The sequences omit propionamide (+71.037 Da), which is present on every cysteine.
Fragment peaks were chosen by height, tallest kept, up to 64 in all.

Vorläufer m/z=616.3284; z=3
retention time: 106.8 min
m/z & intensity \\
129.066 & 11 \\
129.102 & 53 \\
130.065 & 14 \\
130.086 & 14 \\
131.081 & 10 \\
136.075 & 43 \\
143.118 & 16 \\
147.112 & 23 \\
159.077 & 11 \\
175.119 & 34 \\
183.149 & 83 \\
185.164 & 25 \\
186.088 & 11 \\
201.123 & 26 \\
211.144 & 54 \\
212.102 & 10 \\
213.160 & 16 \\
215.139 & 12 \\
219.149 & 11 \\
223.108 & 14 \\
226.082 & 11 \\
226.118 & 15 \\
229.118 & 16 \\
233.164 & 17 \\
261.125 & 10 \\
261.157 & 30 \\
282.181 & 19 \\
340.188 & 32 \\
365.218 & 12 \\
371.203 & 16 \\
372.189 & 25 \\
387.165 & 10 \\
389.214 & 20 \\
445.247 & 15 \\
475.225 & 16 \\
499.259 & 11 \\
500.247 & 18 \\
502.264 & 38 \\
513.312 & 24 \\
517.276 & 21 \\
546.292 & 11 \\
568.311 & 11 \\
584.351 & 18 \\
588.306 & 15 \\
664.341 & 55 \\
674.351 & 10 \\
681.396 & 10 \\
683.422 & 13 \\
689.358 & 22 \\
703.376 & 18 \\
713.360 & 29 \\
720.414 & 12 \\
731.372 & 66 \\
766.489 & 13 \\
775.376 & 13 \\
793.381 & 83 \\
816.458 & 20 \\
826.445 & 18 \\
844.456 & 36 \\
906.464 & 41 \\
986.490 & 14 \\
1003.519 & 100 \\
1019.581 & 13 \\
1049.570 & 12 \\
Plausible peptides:
1. YPLATQGLPLEFQQNK 99%
Mods: none
Chemical formula: C85H131N21O25
Theoretical neutral mass: 1845.9625 Da
Backbone bonds with an ion: 13 of 15
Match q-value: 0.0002
From protein: UTP--glucose-1-phosphate uridylyltransferase (PANT1444_LOCUS7698, A0A7S0EGG7)
Stretches of unproven order: Y1-P2, L3-A4
Ions assigned: y1-H2O at 129.102 | y1-NH3 at 130.086 | y2(2+) at 131.081 | imm. Y at 136.075 | y1 at 147.112 | internal PL-CO at 183.149 | internal QG at 186.088 | internal PL at 211.144 | b2 at 261.125 | y2 at 261.157 | internal PLA at 282.181 | internal PLE at 340.188 | y3-H2O at 371.203 | y3-NH3 at 372.189 | y3 at 389.214 | b4 at 445.247 | y4-H2O at 499.259 | y4-NH3 at 500.247 | y8(2+) at 502.264 | y4 at 517.276 | b5 at 546.292 | internal PLATQG at 568.311 | y5 at 664.341 | b6 at 674.351 | a7 at 703.376 | b7-H2O at 713.360 | b7 at 731.372 | y6-H2O at 775.376 | y6 at 793.381 | a8 at 816.458 | b8-H2O at 826.445 | b8 at 844.456 | y7 at 906.464 | y8-NH3 at 986.490 | y8 at 1003.519

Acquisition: Conditions of this sample: method: Q Exactive HF. The proteins had been digested by trypsin. Fragmentation used: HCD.